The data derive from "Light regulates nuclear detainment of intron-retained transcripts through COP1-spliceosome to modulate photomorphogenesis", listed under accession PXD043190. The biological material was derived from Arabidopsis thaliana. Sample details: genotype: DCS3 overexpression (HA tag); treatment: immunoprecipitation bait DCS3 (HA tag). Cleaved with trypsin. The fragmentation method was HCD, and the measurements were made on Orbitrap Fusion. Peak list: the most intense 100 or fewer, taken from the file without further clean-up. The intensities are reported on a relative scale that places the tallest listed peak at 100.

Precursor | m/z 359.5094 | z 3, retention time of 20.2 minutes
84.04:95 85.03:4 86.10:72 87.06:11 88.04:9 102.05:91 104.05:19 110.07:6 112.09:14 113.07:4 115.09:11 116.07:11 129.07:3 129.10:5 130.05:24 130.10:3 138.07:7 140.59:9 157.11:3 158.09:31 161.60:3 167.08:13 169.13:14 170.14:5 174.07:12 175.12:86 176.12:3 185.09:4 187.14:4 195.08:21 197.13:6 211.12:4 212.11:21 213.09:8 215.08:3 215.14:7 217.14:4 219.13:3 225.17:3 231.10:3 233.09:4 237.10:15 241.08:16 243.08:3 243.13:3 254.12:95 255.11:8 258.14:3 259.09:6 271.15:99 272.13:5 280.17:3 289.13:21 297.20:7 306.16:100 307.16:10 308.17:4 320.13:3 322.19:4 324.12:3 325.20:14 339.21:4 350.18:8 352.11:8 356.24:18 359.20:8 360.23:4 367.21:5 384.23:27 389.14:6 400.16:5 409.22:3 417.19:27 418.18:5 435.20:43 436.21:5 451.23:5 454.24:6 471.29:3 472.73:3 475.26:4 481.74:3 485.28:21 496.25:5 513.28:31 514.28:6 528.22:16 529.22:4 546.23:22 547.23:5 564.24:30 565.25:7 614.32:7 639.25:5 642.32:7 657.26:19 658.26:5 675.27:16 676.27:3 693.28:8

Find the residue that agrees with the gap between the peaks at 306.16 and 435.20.
The spacing of 129.04 matches glutamate (E), whose residue mass is 129.04.

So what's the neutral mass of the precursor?
The neutral mass is 1075.506 Da, from (m/z − 1.00728) × 3.

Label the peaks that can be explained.
84.04 [imm. E-H2O] | 86.10 [imm. L/I] | 87.06 [a1] | 102.05 [imm. E] | 104.05 [imm. M] | 112.09 [imm. R-NH3] | 157.11 [y1-H2O] | 158.09 [y1-NH3] | 175.12 [y1] | 176.12 [y1+i] | 215.14 [int IE-CO] | 231.10 [int EE-CO] | 241.08 [int EE-H2O] | 243.13 [int IE] | 254.12 [b2-NH3] | 259.09 [int EE] | 271.15 [b2] | 289.13 [y2-NH3] | 306.16 [y2] | 307.16 [y2+i] | 356.24 [a3] | 367.21 [b3-NH3] | 384.23 [b3] | 417.19 [y3-H2O] | 435.20 [y3] | 436.21 [y3+i] | 472.73 [y7-H2O^2] | 481.74 [y7^2] | 485.28 [a4] | 496.25 [b4-NH3] | 513.28 [b4] | 514.28 [b4+i] | 546.23 [y4-H2O] | 547.23 [y4-H2O+i] | 564.24 [y4] | 565.25 [y4+i] | 614.32 [a5] | 642.32 [b5] | 675.27 [y5-H2O] | 676.27 [y5-H2O+i] | 693.28 [y5]

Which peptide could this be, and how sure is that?
NRIEEEMR
Chance of being right: 0.99

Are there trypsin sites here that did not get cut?
1: after R2.

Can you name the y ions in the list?
y1, y2, y3, y4, y5 and y7.